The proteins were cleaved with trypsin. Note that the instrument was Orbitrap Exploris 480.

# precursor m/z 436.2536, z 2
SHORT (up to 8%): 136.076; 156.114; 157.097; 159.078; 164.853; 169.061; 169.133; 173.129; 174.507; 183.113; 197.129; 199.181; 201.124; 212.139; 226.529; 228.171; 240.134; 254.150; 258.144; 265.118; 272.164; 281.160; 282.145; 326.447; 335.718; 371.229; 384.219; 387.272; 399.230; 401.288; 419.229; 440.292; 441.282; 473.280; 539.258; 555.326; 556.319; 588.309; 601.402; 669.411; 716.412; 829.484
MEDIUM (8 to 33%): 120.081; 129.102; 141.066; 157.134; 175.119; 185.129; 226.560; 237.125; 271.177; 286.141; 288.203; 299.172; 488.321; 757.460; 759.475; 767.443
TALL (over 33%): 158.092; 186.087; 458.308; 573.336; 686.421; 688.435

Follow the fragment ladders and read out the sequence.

For the precursor at m/z 436.2536 in charge state 2+, the neutral mass is 870.493 Da.

y fragments, read from the C-terminus, starting with one water and one proton (19.018):
y1 175.119: +156.101 = R
y2 288.203: +113.084 = L/I
y3 401.288: +113.085 = L/I
y4 458.308: +57.020 = G
y5 573.336: +115.028 = D
y6 686.421: +113.085 = L/I
y7 757.460: +71.039 = A
Last y ion to MH+: 114.04 = N

Stepping through the b ions from the N-terminus, beginning from a proton (1.007):
b2 186.087: +185.080 = a gap that fits A + N, or G + Q (order open)
b3 299.172: +113.085 = L/I

Answer: the peptide is NAIDGLIR, with calculated mass 870.492 Da. The steps do not tell L from I, so the letters chosen there are not shown by the ladders.

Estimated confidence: very high, 99%
Fragment annotation: y1 at 175.119, y2 at 288.203, y3 at 401.288, y4 at 458.308, y5 at 573.336, y6 at 686.421, y7 at 757.460, b2 at 186.087, b3 at 299.172, y4-17 at 441.282, y5-18 at 555.326, b2-17 at 169.061, b3-18 at 281.160, b3-17 at 282.145, a2 at 158.092, a3 at 271.177, int IDG at 286.141
Likely co-fragmented peptide: LASLTVLR, 2+, precursor 436.78. Ions: b2 at 185.129, y3 at 387.272, y4 at 488.321, y5 at 601.402, y6 at 688.435, y7 at 759.475